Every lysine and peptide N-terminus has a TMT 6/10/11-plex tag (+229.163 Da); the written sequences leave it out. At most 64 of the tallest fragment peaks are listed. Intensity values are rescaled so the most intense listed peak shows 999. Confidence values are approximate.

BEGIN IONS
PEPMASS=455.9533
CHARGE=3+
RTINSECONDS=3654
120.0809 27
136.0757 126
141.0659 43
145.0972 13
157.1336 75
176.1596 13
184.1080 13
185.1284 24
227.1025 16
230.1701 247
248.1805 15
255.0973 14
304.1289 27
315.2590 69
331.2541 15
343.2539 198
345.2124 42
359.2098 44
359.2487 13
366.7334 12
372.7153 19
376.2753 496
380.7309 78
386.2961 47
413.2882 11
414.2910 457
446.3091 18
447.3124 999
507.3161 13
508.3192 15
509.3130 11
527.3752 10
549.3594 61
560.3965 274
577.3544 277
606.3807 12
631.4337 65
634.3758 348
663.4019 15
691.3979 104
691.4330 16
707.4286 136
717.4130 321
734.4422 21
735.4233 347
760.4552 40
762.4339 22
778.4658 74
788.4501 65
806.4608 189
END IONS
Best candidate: LAYGTALAK
Est. probability: 0.99
Molecular formula: C58[13C]8H110N12[15N]2O16
Theoretical neutral mass: 1364.8433 Da
Explained intensity: 88%
Cleavages seen: 8 of 8
Measured neutral mass: 1364.838 Da
Stretches of unproven order: none
Marked peaks: y1 at 376.28 | y2 at 447.31 | y3 at 560.40 | y4 at 631.43 | b1 at 343.25 | b2 at 414.29 | b3 at 577.35 | b4 at 634.38 | b5 at 735.42 | b6 at 806.46 | y1-NH3 at 359.25 | b5-H2O at 717.41 | b6-H2O at 788.45 | a1 at 315.26 | a2 at 386.30 | a3 at 549.36 | a4 at 606.38 | a5 at 707.43 | a6 at 778.47 | internal AL-CO at 157.13 | internal AL at 185.13 | immonium Y at 136.08 | whole tag at 230.17

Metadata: Material from Drosophila melanogaster was analysed. Sample details: run type: fraction series; strain: w1118; material: thorax (skeletal muscle), male; mixed conditions: age 1 week and 8 weeks; fraction: 11. Protease used: trypsin. Fragment spectra were generated by HCD and measured on Orbitrap Fusion.